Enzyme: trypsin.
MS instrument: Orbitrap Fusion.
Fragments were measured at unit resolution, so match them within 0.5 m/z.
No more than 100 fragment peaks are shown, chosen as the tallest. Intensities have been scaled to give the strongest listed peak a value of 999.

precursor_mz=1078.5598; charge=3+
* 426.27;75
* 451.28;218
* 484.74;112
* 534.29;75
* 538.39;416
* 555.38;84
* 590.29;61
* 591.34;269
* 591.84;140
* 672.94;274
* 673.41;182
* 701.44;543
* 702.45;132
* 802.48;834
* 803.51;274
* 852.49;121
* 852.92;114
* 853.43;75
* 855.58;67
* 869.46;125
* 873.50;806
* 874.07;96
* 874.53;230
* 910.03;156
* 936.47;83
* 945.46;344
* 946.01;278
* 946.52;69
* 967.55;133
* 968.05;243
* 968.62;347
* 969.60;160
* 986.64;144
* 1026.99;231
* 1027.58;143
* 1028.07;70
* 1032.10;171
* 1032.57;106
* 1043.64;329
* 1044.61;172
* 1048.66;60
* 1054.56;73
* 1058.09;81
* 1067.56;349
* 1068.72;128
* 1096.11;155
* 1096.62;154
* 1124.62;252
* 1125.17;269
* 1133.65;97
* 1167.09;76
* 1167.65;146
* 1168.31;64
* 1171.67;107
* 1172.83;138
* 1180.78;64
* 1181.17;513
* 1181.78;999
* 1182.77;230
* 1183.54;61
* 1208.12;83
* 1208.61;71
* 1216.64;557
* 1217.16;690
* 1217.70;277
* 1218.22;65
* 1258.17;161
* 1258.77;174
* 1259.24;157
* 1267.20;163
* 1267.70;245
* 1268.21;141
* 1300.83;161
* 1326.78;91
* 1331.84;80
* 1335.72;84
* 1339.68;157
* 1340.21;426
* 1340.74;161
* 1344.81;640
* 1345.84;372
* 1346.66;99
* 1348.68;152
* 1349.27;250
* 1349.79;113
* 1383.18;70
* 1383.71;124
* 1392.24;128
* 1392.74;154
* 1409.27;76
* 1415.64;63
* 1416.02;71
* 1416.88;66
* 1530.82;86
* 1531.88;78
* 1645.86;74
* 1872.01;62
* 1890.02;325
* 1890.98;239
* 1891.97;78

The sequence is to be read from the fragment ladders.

Taking the precursor at m/z 1078.5598 with its charge of 3+, we get a neutral mass of 3232.658 Da.

y series from the C-terminal end, starting value H2O + H+ (19.018):
y1 451.28: +432.26 = K(+304.21)
y2 538.39: +87.11 = S
y3 701.44: +163.05 = Y
y4 802.48: +101.04 = T
y5 873.50: +71.02 = A
y6 986.64: +113.14 = L/I
y7 1043.64: +57.00 = G
y8 1171.67: +128.03 = Q
y9 1300.83: +129.16 = E
y10 1415.64: +114.81 = D
y11 1530.82: +115.18 = D
y12 1645.86: +115.04 = D
y14 1890.02: +244.16 = a mass that would fit D + E, or F + P, or L/I + M, or M(+15.99) + P
Last y -> MH+ (whole peptide): 1343.64 = an unresolved gap

Reading the b ions from the N-terminus, with a proton (1.007) as the start:
b2 555.38: +554.37 = a mass that would fit H + L/I, or S + Y, after taking off the terminal +304.21
b ion 869.46: +314.08 = a mass that would fit Q + W
b ion 968.62: +99.16 = V
b ion 1067.56: +98.94 = V
b ion 1181.78: +114.22 = N
b ion 1344.81: +163.03 = Y

From these steps alone: [gap 554.37][gap 314.08]VVNY[gap 244.16]DDDEQGLATYSK[TMTpro]. Leu and Ile weigh the same, so both are written L.

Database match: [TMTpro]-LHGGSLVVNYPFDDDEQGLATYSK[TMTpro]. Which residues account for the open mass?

554.37 Da is [TMTpro]-LH, whose residues add up to 554.350.
314.08 Da is GGSL, whose residues add up to 314.159.
244.16 Da is PF, whose residues add up to 244.121.
Total: 3232.654 Da calculated, 3232.658 Da from the precursor.

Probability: 99%
Peaks accounted for:
y1 451.28
b8++ 534.29
y2 538.39
b2 555.38
b9++ 591.34
b10++ 672.94
y3 701.44
y3 isotope 702.45
y4 802.48
y4 isotope 803.51
b13++ 852.49
y5-H2O 855.58
b6 869.46
y5 873.50
b14++ 910.03
y14-H2O++ 936.47
y14++ 945.46
b15++ 967.55
b7 968.62
y6 986.64
y15++ 1026.99
b16++ 1032.10
y7 1043.64
y7 isotope 1044.61
b8 1067.56
b8 isotope 1068.72
b17++ 1096.11
b18++ or y17-H2O++ 1124.62
y17++ 1133.65
y8 1171.67
b19++ 1181.17
b9 1181.78
b9 isotope 1182.77
b20++ 1216.64
b21-H2O++ 1258.17
b21++ 1267.20
y9 1300.83
b10-H2O 1326.78
y22++ 1340.21
b10 1344.81
b10 isotope 1345.84
b22++ 1348.68
b23-H2O++ 1383.18
b23++ 1392.24
y10 1415.64
y11 1530.82
y11 isotope 1531.88
y12 1645.86
y14-H2O 1872.01
y14 1890.02
y14 isotope 1890.98